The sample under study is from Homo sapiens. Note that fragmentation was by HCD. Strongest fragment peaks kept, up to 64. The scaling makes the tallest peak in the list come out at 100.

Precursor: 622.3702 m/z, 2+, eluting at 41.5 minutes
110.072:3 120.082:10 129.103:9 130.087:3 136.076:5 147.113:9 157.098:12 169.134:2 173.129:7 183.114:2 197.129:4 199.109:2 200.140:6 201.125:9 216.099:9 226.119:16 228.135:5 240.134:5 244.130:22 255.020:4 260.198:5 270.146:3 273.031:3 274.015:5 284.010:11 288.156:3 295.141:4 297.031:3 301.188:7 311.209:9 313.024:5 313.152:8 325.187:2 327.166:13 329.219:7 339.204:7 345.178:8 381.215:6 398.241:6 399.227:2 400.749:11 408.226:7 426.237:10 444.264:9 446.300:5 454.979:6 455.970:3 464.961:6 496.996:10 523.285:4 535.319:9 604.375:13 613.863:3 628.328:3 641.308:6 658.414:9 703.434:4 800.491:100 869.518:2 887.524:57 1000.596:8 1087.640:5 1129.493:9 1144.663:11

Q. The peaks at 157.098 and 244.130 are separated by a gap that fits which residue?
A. The distance between the peaks is 87.032, which fits the residue mass of serine (S), 87.032.

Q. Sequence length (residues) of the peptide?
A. Its length is 13 residues.

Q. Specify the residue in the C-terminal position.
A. K (lysine).

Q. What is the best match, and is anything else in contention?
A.
1. VGSLSPVSASVLK (0.99)

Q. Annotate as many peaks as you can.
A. 129.103 = a2; 130.087 = y1-NH3; 147.113 = y1; 157.098 = b2; 169.134 = internal PV-CO; 173.129 = internal SL-CO; 183.114 = internal SL-H2O; 197.129 = internal PV; 201.125 = internal SL; 226.119 = b3-H2O; 244.130 = b3; 260.198 = y2; 270.146 = internal SLS-H2O; 288.156 = internal SLS; 339.204 = b4-H2O; 345.178 = internal GSLS; 400.749 = y8 2+; 426.237 = b5-H2O; 444.264 = y9 2+; 446.300 = y4; 523.285 = b6-H2O; 535.319 = y11-H2O 2+; 703.434 = y7; 800.491 = y8; 869.518 = y9-H2O; 887.524 = y9; 1087.640 = y11; 1144.663 = y12